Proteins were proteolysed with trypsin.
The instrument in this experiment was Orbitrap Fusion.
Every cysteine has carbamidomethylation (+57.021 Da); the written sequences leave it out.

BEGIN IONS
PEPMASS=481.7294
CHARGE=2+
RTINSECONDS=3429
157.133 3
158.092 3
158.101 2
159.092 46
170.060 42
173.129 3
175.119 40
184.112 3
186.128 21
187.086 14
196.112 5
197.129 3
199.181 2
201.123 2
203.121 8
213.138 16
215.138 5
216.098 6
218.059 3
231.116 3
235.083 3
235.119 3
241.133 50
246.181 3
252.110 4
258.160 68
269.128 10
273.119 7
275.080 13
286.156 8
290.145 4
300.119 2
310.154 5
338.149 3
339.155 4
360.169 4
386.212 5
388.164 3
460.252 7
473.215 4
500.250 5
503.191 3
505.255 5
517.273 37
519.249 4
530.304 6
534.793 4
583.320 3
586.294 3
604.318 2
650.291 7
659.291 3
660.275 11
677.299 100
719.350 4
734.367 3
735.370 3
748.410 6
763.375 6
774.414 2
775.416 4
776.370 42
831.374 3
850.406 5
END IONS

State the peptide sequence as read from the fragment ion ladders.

The precursor has m/z 481.7294 and charge 2+, which gives a neutral mass of 961.444 Da.

y ladder, starting at 19.018 for water plus a proton, read from the C-terminus:
y1 175.119: +156.101 = R
y2 290.145: +115.026 = D
y4 460.252: +170.107 = possibly A + V, or G + L/I (order not shown)
y5 517.273: +57.021 = G
y6 677.299: +160.026 = C(+57.02)
y7 776.370: +99.071 = V
Taking the last y ion from MH+ leaves 186.08 = W

Together the steps give WVCG{170.107}DR, with each open stretch written as its mass.

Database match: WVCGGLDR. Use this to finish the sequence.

- GL: calculated 170.106, observed 170.107
The whole peptide comes to 961.444 Da, against 961.444 measured.

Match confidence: 0.99
Ions assigned:
- 175.119: y1
- 290.145: y2
- 460.252: y4
- 517.273: y5
- 677.299: y6
- 339.155: y6^2
- 776.370: y7
- 286.156: b2
- 158.092: y1-NH3
- 273.119: y2-NH3
- 500.250: y5-NH3
- 659.291: y6-H2O
- 660.275: y6-NH3
- 258.160: a2
- 473.215: prec-NH3^2
- 218.059: int(CG)
- 275.080: int(CGG)
- 388.164: int(CGGL)
- 159.092: immonium W